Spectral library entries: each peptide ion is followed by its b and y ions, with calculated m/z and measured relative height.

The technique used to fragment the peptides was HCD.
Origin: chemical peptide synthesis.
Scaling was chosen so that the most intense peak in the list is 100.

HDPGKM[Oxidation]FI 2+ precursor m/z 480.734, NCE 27
m/z 132.102 (I 2) "y1"
m/z 253.093 (I 100) "b2"
m/z 279.170 (I 11) "y2"
m/z 341.652 (I 4) "b6^2+"
m/z 350.146 (I 2) "b3"
m/z 354.691 (I 2) "y6^2+"
m/z 407.167 (I 2) "b4"
m/z 412.205 (I 4) "y7^2+"
m/z 415.187 (I 21) "b7^2+"
m/z 426.206 (I 3) "y3"
m/z 535.262 (I 12) "b5"
m/z 554.301 (I 2) "y4"
m/z 611.322 (I 2) "y5"
m/z 682.298 (I 2) "b6"
m/z 708.375 (I 65) "y6"
m/z 823.402 (I 6) "y7"

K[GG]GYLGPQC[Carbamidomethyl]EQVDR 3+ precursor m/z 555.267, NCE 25
m/z 175.119 (I 8) "y1"
m/z 259.140 (I 1) "y4^2+"
m/z 290.146 (I 13) "y2"
m/z 300.167 (I 4) "b2"
m/z 317.171 (I 2) "b5^2+"
m/z 365.698 (I 5) "b6^2+"
m/z 389.214 (I 21) "y3"
m/z 403.677 (I 18) "y6^2+"
m/z 429.727 (I 19) "b7^2+"
m/z 463.230 (I 12) "b3"
m/z 467.706 (I 2) "y7^2+"
m/z 509.742 (I 13) "b8^2+"
m/z 516.232 (I 46) "y8^2+"
m/z 517.273 (I 38) "y4"
m/z 544.743 (I 29) "y9^2+"
m/z 574.264 (I 5) "b9^2+"
m/z 576.314 (I 39) "b4"
m/z 601.285 (I 5) "y10^2+"
m/z 633.336 (I 100) "b5"
m/z 638.293 (I 5) "b10^2+"
m/z 646.315 (I 44) "y5"
m/z 687.827 (I 2) "b11^2+"
m/z 730.388 (I 7) "b6"
m/z 806.346 (I 87) "y6"
m/z 858.447 (I 22) "b7"
m/z 934.405 (I 13) "y7"
m/z 1018.477 (I 3) "b8"
m/z 1031.458 (I 2) "y8"
m/z 1088.479 (I 1) "y9"
m/z 1147.520 (I 3) "b9"

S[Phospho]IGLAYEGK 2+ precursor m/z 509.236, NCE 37
m/z 147.113 (I 13) "y1"
m/z 204.134 (I 78) "y2"
m/z 281.090 (I 11) "b2"
m/z 333.177 (I 48) "y3"
m/z 338.111 (I 12) "b3"
m/z 496.240 (I 56) "y4"
m/z 567.277 (I 76) "y5"
m/z 680.361 (I 37) "y6"
m/z 737.383 (I 100) "y7"
m/z 850.467 (I 4) "y8"

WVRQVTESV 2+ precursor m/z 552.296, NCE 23
m/z 118.086 (I 20) "y1"
m/z 205.118 (I 76) "y2"
m/z 286.155 (I 10) "b2"
m/z 334.161 (I 10) "y3"
m/z 385.719 (I 6) "b6^2+"
m/z 435.209 (I 15) "y4"
m/z 442.256 (I 4) "b3"
m/z 450.240 (I 27) "b7^2+"
m/z 493.756 (I 47) "b8^2+"
m/z 534.277 (I 9) "y5"
m/z 570.315 (I 4) "b4"
m/z 669.383 (I 39) "b5"
m/z 770.431 (I 37) "b6"
m/z 818.437 (I 31) "y7"
m/z 899.473 (I 100) "b7"
m/z 917.505 (I 6) "y8"
m/z 986.505 (I 28) "b8"

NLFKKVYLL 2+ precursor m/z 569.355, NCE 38
m/z 132.102 (I 62) "y1"
m/z 228.134 (I 100) "b2"
m/z 245.186 (I 74) "y2"
m/z 375.203 (I 58) "b3"
m/z 455.792 (I 14) "y7^2+"
m/z 512.334 (I 10) "y8^2+"
m/z 631.393 (I 30) "b5"
m/z 635.413 (I 39) "y5"
m/z 730.461 (I 45) "b6"
m/z 763.508 (I 46) "y6"
m/z 893.524 (I 42) "b7"
m/z 910.576 (I 43) "y7"
m/z 1006.608 (I 8) "b8"

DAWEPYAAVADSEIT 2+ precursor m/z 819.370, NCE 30
m/z 120.066 (I 26) "y1"
m/z 187.071 (I 25) "b2"
m/z 233.150 (I 61) "y2"
m/z 373.151 (I 89) "b3"
m/z 502.193 (I 58) "b4"
m/z 635.288 (I 15) "y6"
m/z 734.357 (I 8) "y7"
m/z 833.346 (I 31) "b7"
m/z 904.384 (I 100) "b8"
m/z 1003.452 (I 50) "b9"
m/z 1074.489 (I 12) "b10"
m/z 1136.547 (I 11) "y11"
m/z 1276.548 (I 6) "b12"
m/z 1405.591 (I 8) "b13"